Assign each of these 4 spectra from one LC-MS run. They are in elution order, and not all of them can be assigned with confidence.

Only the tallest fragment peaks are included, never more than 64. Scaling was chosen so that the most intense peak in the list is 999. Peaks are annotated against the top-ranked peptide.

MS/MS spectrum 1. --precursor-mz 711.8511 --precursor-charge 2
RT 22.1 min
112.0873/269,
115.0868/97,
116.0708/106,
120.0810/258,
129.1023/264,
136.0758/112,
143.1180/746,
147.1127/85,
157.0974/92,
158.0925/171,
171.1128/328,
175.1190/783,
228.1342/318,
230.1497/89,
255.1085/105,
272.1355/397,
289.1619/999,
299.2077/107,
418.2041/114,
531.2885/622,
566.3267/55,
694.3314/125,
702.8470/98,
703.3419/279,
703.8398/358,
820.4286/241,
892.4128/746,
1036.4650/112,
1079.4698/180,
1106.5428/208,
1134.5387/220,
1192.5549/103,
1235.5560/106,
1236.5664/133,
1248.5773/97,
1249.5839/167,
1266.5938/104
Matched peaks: 289.1619 is y2, 175.1190 is y1, 143.1180 is a2, 892.4128 is b9, 531.2885 is y4, 272.1355 is y2-NH3, 703.8398 is p-NH3(2+) isotope, 171.1128 is b2, 228.1342 is b3, 703.3419 is p-NH3(2+), 112.0873 is imm(R-NH3), 129.1023 is internal-VG-CO, 1134.5387 is b11, 1106.5428 is a11, 1079.4698 is y9-NH3, 158.0925 is y1-NH3, 1236.5664 is y11-NH3 isotope, 418.2041 is y3, 1235.5560 is y11-NH3, 702.8470 is p-H2O(2+), 1248.5773 is b12, 157.0974 is internal-VG
Leading candidate: AVGVSLNNDLENR with a sodium ion in place of a proton (+21.982 Da); the site is not settled - 0.90

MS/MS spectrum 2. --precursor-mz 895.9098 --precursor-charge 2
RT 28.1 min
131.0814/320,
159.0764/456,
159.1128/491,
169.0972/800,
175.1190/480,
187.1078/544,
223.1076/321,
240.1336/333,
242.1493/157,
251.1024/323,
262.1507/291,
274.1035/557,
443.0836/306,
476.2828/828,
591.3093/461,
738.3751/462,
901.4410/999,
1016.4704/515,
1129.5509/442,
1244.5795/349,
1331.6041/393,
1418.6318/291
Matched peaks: 901.4410 is y7, 476.2828 is y4, 169.0972 is b2-H2O, 274.1035 is internal-SAD, 187.1078 is b2, 1016.4704 is y8, 159.1128 is a2, 175.1190 is y1, 738.3751 is y6, 591.3093 is y5, 159.0764 is internal-SA, 1129.5509 is y9, 1331.6041 is y11, 1244.5795 is y10, 240.1336 is b3-H2O, 131.0814 is internal-SA-CO, 262.1507 is y2, 1418.6318 is y12
Leading candidate: VSADSSDLDYFN[Deamidated]TLSR - 0.99

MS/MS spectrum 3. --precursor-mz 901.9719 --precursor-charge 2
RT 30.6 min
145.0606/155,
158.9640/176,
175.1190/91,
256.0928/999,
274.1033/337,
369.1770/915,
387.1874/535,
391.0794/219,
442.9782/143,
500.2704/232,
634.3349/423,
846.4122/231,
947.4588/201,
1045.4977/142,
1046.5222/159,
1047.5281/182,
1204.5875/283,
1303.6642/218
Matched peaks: 256.0928 is b2-H2O, 369.1770 is b3-H2O, 387.1874 is b3, 634.3349 is y5, 274.1033 is b2, 1204.5875 is y11, 500.2704 is b4, 846.4122 is y7, 1303.6642 is y12, 947.4588 is y8, 1047.5281 is y9 isotope, 1046.5222 is y9, 145.0606 is a1, 175.1190 is y1
Leading candidate: [Carbamidomethyl]-DTLIVSAVTPDLNMTR - 0.75 or something unlisted - 0.25

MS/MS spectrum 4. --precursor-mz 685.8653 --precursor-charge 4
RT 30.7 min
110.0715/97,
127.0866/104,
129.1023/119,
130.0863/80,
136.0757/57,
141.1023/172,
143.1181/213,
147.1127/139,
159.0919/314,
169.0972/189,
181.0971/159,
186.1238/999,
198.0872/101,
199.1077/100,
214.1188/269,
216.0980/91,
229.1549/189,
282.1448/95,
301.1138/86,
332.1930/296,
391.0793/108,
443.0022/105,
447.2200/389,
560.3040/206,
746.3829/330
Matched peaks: 186.1238 is a2, 447.2200 is y4, 746.3829 is y6, 159.0919 is imm(W), 332.1930 is y3, 214.1188 is b2, 560.3040 is y5, 181.0971 is internal-TP-H2O, 147.1127 is y1, 129.1023 is y1-H2O, 198.0872 is internal-NT-H2O, 199.1077 is internal-TP, 110.0715 is imm(H), 216.0980 is internal-NT, 301.1138 is internal-N[Deamidated]GQ, 130.0863 is y1-NH3
Leading candidate: NVETTLFQHAITPTLNTLWIN[Deamidated]GQK - 0.90

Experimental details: The peptides come from proteins digested with trypsin. MS instrument: Q Exactive.